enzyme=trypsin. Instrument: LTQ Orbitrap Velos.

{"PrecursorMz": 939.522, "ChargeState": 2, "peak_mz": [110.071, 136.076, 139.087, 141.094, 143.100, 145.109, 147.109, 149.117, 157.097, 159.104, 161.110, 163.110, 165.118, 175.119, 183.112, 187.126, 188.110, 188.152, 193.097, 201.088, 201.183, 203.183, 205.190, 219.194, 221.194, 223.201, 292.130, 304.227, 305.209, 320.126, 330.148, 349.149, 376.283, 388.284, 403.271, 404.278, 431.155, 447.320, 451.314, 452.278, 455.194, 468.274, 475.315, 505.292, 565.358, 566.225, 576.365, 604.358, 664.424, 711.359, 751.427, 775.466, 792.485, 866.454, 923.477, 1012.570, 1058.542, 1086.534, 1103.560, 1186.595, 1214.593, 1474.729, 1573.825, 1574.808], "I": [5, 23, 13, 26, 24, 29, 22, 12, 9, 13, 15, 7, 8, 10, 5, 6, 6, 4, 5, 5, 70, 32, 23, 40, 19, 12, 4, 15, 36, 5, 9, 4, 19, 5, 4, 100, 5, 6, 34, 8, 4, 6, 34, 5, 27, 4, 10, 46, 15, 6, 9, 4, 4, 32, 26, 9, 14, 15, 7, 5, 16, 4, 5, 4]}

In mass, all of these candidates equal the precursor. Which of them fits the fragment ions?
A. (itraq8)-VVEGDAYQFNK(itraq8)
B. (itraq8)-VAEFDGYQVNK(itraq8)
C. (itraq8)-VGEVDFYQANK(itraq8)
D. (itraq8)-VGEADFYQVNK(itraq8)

Result: B, (itraq8)-VAEFDGYQVNK(itraq8). The counts of b and y ions that match are 4 for A, 14 for B, 4 for C and 9 for D.

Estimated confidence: 90%
What each peak is: 451.31 [y1] | 565.36 [y2] | 664.42 [y3] | 792.49 [y4] | 1012.57 [y6] | 1474.73 [y10] | 404.28 [b1] | 475.32 [b2] | 604.36 [b3] | 751.43 [b4] | 866.45 [b5] | 923.48 [b6] | 1086.53 [b7] | 1214.59 [b8] | 775.47 [y4-NH3] | 376.28 [a1] | 447.32 [a2] | 576.37 [a3] | 1058.54 [a7] | 1186.60 [a8] | 201.09 [internal AE] | 292.13 [internal YQ] | 349.15 [internal GYQ] | 136.08 [Y immonium] | 305.21 [cleaved tag]